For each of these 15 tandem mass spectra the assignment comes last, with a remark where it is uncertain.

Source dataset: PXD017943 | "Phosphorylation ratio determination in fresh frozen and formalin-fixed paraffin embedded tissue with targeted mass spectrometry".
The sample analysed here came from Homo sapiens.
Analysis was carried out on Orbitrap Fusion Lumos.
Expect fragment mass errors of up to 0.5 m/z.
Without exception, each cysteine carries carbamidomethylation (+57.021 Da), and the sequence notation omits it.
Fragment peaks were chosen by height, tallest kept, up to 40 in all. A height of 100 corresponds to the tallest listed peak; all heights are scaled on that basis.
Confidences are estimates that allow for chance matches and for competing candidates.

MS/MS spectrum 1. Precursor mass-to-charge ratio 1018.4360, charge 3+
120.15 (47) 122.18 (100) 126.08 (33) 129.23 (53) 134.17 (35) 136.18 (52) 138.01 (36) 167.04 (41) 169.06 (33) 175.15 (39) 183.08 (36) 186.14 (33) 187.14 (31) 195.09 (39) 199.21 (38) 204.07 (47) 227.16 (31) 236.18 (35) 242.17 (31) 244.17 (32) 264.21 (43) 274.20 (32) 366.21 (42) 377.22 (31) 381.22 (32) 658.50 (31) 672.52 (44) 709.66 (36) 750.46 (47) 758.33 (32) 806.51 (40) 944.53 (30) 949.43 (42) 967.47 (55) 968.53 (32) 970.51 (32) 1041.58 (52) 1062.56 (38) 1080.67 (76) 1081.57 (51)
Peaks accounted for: no ion series assigned
Assignment: unidentified

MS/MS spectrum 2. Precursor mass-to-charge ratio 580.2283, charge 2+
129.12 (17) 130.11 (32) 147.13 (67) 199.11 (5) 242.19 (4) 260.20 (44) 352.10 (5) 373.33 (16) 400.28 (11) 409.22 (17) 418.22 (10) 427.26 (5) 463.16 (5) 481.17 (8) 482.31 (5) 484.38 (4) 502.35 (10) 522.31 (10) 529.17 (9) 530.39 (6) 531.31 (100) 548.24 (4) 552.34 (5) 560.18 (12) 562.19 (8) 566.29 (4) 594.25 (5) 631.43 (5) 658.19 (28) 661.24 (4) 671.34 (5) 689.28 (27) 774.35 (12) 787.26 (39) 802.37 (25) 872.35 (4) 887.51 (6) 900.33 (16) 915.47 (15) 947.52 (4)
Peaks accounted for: 129.12 [y1-H2O]; 130.11 [y1-NH3]; 147.13 [y1 or a2]; 242.19 [y2-H2O]; 260.20 [y2]; 373.33 [b4-H3PO4]; 427.26 [y4-H2O]; 484.38 [y8-H2O(2+)]; 502.35 [b5-H3PO4]; 531.31 [parent-H3PO4(2+)]; 560.18 [y5]; 671.34 [y6-H2O]; 689.28 [y6]; 802.37 [b8-H3PO4]; 872.35 [a8]; 887.51 [y8-H3PO4]; 900.33 [b8]; 915.47 [b9-H3PO4]
Assignment: SSS(+79.97)EEDGQLK (0.40); alternatively S(+79.97)SSEEDGQLK (0.30); alternatively SS(+79.97)SEEDGQLK (0.30)
The peaks do not settle the modification site.

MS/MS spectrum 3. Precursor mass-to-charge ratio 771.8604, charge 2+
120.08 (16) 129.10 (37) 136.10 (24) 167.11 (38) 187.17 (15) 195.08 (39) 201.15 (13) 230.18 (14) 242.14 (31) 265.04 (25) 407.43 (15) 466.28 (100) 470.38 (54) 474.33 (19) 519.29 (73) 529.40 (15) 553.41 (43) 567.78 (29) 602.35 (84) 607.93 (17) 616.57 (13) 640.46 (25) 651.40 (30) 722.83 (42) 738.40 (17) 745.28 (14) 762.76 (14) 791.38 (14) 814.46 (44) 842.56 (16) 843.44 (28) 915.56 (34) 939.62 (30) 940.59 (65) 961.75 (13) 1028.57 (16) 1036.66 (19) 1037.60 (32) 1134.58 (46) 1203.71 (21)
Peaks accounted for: 242.14 [b2]; 466.28 [y4]; 470.38 [y9-H3PO4(2+)]; 519.29 [y9(2+)]; 602.35 [b6-H3PO4]; 651.40 [y11(2+)]; 722.83 [parent-H3PO4(2+)]; 762.76 [parent-H2O(2+)]; 842.56 [y8-H3PO4]; 843.44 [y7]; 939.62 [y9-H3PO4]; 940.59 [y8]; 1037.60 [y9]; 1203.71 [y11-H3PO4]
Assignment: LQPS(+79.97)PPPLS(+79.97)PPPR (0.99)
Bonds covered: 5 of 12 | Order not fixed by the main ion series: L1-Q2, P3-S4, P7-S9, P10-R13

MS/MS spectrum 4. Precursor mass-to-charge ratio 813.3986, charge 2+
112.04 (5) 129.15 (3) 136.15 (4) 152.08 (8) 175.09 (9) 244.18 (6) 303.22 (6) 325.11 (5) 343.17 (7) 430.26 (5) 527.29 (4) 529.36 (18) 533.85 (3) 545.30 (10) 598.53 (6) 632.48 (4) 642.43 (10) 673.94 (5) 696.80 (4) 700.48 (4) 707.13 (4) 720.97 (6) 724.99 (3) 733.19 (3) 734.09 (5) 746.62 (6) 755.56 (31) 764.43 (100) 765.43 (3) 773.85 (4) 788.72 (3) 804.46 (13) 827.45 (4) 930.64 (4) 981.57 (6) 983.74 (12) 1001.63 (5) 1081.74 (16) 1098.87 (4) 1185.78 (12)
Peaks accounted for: no ion series assigned
Assignment: no confident match

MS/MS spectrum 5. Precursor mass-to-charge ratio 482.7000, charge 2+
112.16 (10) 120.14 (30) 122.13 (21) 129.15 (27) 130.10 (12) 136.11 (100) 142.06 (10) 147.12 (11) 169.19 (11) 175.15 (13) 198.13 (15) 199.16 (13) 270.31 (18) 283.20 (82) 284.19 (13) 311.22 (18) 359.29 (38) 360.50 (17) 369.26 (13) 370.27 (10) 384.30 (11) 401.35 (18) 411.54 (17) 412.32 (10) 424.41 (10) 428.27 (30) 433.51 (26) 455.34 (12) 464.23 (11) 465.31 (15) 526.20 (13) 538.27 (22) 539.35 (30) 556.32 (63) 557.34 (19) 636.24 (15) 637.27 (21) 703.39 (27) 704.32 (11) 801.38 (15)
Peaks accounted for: 120.14 [imm F]; 175.15 [y1]; 283.20 [a2]; 311.22 [b2]; 359.29 [y3]; 401.35 [y6(2+)]; 428.27 [y4-H3PO4]; 526.20 [y4]; 556.32 [y5-H3PO4]; 557.34 [y5-H3PO4 isotope]; 637.27 [y5-NH3]; 703.39 [b5 or y6-H3PO4]; 801.38 [y6]
Assignment: YFQS(+79.97)PSR (0.90); alternatively YFQSPS(+79.97)R (0.05)
The peaks do not settle the modification site.
Bonds covered: 5 of 6 | Order not fixed by the main ion series: P5-S6

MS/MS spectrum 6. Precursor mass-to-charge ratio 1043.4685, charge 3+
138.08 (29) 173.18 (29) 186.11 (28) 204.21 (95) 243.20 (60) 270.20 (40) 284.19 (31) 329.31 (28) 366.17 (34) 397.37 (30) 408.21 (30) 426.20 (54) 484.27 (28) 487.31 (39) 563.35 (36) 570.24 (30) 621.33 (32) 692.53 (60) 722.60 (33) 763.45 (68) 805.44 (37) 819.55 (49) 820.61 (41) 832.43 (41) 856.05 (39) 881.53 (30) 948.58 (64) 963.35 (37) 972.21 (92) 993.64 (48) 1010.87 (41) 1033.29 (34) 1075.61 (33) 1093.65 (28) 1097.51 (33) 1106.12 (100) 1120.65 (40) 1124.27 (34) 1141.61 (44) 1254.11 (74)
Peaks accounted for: no ion series assigned
Assignment: unidentified

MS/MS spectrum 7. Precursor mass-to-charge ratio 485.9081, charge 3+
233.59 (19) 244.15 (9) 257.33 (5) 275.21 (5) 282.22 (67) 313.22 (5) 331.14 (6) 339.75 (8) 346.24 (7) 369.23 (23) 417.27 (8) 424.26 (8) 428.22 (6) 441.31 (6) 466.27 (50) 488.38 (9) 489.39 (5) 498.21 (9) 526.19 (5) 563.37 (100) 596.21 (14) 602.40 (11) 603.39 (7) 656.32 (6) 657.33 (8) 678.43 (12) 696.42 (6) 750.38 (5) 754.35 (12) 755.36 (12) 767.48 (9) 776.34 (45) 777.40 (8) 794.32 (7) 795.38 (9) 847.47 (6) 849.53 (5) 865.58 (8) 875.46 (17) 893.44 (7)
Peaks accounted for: 233.59 [y4(2+)]; 244.15 [b2]; 282.22 [y5(2+)]; 313.22 [b3-H3PO4]; 369.23 [y3]; 441.31 [b4-H3PO4]; 466.27 [y4]; 498.21 [b5-H3PO4]; 563.37 [y5]; 596.21 [b5]; 696.42 [b7-H3PO4]; 776.34 [b7-H2O]; 777.40 [b7-H2O isotope]; 794.32 [b7]; 795.38 [b8-H3PO4]; 875.46 [b8-H2O]; 893.44 [b8]
Assignment: RSS(+79.97)QGPTVPPPPR (0.70); alternatively RS(+79.97)SQGPTVPPPPR (0.25)
The peaks do not settle the modification site.

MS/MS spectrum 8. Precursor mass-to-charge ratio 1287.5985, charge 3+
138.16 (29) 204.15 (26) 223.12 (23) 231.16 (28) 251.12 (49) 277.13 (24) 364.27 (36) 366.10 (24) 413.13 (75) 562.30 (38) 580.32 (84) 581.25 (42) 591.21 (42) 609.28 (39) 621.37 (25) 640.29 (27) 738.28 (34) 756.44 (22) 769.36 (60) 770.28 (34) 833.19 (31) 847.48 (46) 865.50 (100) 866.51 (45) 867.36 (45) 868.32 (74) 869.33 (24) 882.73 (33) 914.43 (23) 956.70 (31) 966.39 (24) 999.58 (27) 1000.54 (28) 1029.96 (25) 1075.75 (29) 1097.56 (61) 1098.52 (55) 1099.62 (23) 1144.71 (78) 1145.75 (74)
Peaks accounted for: no ion series assigned
Assignment: unidentified

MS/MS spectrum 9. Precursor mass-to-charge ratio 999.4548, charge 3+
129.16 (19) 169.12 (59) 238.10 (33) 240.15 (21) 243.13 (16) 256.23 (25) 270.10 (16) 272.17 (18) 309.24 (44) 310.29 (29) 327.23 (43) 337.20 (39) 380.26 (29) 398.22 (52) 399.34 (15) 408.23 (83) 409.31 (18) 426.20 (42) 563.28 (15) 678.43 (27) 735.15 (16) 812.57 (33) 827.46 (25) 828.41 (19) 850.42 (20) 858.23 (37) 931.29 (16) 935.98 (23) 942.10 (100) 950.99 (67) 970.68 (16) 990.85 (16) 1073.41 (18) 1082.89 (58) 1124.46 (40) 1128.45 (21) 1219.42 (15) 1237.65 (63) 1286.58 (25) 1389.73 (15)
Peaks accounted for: 169.12 [b2]; 240.15 [b3]; 272.17 [y2]; 327.23 [b4]; 398.22 [a5]; 408.23 [b5-H2O]; 409.31 [b5-H2O isotope]; 426.20 [b5]; 563.28 [y4]; 678.43 [b14-H2O(2+)]; 812.57 [y13(2+)]; 827.46 [y6]; 1082.89 [y19(2+)]; 1128.45 [y8]; 1237.65 [y21(2+)]; 1389.73 [y11]
Assignment: APASVPET(+79.97)PTAVTAPHSSSWDTYYQPR (0.40); alternatively APASVPETPTAVT(+79.97)APHSSSWDTYYQPR (0.35); alternatively APASVPETPT(+79.97)AVTAPHSSSWDTYYQPR (0.15)
The peaks do not settle the modification site.

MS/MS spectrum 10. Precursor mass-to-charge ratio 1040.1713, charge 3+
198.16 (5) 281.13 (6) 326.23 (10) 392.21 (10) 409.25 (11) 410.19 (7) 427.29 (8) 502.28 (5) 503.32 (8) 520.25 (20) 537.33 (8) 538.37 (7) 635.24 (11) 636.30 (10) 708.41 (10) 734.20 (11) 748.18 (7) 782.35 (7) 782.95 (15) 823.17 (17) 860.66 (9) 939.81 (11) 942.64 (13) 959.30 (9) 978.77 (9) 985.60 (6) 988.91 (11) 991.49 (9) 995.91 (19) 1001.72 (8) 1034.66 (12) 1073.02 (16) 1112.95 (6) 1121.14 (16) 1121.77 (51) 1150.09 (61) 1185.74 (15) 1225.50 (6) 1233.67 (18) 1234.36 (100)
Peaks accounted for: no ion series assigned
Assignment: unidentified

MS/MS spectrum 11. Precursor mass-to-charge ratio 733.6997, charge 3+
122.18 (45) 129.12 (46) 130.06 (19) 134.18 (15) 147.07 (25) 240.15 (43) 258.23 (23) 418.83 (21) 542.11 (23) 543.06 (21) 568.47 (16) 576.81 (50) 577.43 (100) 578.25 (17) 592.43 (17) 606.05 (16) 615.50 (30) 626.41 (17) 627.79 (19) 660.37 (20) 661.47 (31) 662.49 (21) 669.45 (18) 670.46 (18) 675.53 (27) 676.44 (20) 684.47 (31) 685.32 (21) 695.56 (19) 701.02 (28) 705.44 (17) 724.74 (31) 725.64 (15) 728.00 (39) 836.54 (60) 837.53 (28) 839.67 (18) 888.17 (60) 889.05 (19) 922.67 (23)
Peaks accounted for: no ion series assigned
Assignment: unassigned

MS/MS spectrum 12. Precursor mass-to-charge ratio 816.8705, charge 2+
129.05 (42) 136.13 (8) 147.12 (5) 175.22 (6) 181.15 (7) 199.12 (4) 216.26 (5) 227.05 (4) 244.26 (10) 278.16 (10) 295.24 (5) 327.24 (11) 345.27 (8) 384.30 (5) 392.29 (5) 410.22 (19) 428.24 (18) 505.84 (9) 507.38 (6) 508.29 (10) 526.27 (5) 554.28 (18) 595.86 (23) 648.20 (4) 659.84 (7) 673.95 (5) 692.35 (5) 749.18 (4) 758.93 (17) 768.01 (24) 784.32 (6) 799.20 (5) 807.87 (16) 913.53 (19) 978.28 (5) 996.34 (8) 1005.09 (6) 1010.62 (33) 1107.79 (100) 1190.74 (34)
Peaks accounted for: 136.13 [imm Y]; 175.22 [y1]; 199.12 [b2-H2O]; 327.24 [b3-H2O]; 345.27 [b3]; 428.24 [b4-H3PO4]; 505.84 [y8(2+)]; 508.29 [b4-H2O]; 526.27 [b4]; 554.28 [y9(2+)]; 595.86 [y10-H3PO4(2+)]; 659.84 [y11-H3PO4(2+)]; 692.35 [a6]; 768.01 [parent-H3PO4(2+)]; 807.87 [parent-H2O(2+)]; 913.53 [y7]; 1010.62 [y8]; 1107.79 [y9]; 1190.74 [y10-H3PO4]
Assignment: ESKT(+79.97)PPPYSVYER (0.98)
Bonds covered: 5 of 12 | Order not fixed by the main ion series: E1-K3, P7-E12

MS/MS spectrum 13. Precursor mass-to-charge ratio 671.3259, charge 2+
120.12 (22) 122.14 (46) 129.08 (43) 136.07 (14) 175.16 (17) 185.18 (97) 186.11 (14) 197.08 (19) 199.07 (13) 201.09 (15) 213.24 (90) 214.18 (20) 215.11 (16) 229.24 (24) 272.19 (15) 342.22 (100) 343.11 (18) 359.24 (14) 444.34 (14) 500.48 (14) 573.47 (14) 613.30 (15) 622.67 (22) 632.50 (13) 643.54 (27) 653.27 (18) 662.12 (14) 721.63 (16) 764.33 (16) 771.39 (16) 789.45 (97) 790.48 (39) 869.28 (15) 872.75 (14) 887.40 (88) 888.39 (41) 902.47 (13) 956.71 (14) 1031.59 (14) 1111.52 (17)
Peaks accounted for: 120.12 [imm F]; 129.08 [y1-H2O]; 185.18 [a2]; 213.24 [b2]; 342.22 [b3]; 444.34 [y7(2+)]; 622.67 [parent-H3PO4(2+)]; 789.45 [y7-H3PO4]; 887.40 [y7]; 888.39 [y7 isotope]; 902.47 [y8-H3PO4]; 1031.59 [y9-H3PO4]; 1111.52 [y9-H2O]
Assignment: IVEIPFNST(+79.97)NK (0.60); alternatively IVEIPFNS(+79.97)TNK (0.40)
The peaks do not settle the modification site.

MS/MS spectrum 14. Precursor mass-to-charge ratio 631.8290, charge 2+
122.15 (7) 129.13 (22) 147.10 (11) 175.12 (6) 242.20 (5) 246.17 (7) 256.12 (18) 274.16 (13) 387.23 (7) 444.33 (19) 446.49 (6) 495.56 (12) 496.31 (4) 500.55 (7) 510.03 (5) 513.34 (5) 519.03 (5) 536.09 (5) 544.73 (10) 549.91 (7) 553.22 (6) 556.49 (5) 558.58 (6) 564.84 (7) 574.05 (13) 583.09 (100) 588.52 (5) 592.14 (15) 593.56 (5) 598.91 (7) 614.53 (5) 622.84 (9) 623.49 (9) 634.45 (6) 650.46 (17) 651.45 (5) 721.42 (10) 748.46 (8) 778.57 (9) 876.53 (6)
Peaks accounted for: 129.13 [y1-H2O]; 147.10 [y1 or a2]; 175.12 [b2]; 256.12 [b3-H2O]; 274.16 [b3]; 387.23 [b4]; 444.33 [y4]; 446.49 [y8-H3PO4(2+)]; 495.56 [y8(2+)]; 510.03 [b10-H3PO4(2+)]; 513.34 [y5-H3PO4]; 544.73 [y9(2+)]; 583.09 [parent-H3PO4(2+)]; 588.52 [y10(2+)]; 622.84 [parent-H2O(2+)]; 634.45 [b6-H2O]; 650.46 [y6-H3PO4]; 651.45 [y6-H3PO4 isotope]; 721.42 [b7-H3PO4]; 748.46 [y6]; 778.57 [y7-H3PO4]; 876.53 [y7]
Assignment: SSVIKHS(+79.97)PTVK (0.98)
Bonds covered: 6 of 10 | Order not fixed by the main ion series: H6-S7, P8-K11

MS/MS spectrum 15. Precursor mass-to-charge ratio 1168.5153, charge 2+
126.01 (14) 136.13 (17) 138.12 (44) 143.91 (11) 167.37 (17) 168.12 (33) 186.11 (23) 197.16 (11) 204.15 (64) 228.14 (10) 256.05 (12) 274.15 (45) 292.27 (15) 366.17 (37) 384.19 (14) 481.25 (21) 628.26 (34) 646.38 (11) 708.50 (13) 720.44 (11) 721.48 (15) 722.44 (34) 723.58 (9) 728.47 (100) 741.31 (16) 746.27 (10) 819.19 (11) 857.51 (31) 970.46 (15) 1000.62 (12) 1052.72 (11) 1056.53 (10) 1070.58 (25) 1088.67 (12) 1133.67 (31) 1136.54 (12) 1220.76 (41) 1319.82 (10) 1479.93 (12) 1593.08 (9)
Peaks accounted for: 136.13 [imm Y]; 384.19 [b4-H3PO4]; 646.38 [b6-H3PO4]; 728.47 [y6]; 857.51 [y7 or b7]; 970.46 [y8]; 1133.67 [y9]; 1220.76 [y10]; 1319.82 [y11]; 1479.93 [y12]; 1593.08 [y13]
Assignment: S(+79.97)SVQDFICVSYLEPEQQAR (0.75); alternatively SS(+79.97)VQDFICVSYLEPEQQAR (0.20)
The peaks do not settle the modification site.